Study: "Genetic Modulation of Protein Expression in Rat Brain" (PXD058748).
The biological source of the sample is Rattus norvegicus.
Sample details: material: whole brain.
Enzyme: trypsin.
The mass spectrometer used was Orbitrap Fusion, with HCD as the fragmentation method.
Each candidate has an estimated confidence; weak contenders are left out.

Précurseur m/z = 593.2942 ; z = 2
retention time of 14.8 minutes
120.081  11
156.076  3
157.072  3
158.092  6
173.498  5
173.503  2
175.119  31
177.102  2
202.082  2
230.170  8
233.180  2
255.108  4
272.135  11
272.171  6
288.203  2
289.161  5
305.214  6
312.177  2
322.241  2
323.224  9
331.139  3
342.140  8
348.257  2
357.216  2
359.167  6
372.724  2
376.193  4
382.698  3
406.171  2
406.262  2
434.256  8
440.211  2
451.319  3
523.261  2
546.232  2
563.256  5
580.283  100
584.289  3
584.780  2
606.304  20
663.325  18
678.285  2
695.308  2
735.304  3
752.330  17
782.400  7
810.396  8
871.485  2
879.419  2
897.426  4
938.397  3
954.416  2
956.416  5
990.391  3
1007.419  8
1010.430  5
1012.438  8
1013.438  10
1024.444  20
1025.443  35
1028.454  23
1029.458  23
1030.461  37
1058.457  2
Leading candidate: [+304.2071]-EGDGFSNR (high)
Elemental formula: C43[13C]7H77N13[15N]2O18; Calculated mass: 1184.5747 Da; Mass error: -0.7 ppm; Explained intensity: 52%; Bond coverage: 7 of 7; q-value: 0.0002; Protein match: CUB and sushi domain-containing protein 3 (Csmd3, A0A8I6A4X5); Organism: Rattus norvegicus; Neutral mass: 1184.574 Da
Peak assignments:
175.119: y1
289.161: y2
376.193: y3
523.261: y4
580.283: y5
695.308: y6
752.330: y7
434.256: b1
606.304: b3
663.325: b4
810.396: b5
897.426: b6
158.092: y1-NH3
272.135: y2-NH3
359.167: y3-NH3
563.256: y5-NH3
678.285: y6-NH3
735.304: y7-NH3
879.419: b6-H2O
406.262: a1
782.400: a5
584.289: prec-H2O 2+
584.780: prec-NH3 2+
202.082: int(SN)
406.171: int(GFSN)
120.081: imm(F)
305.214: intact tag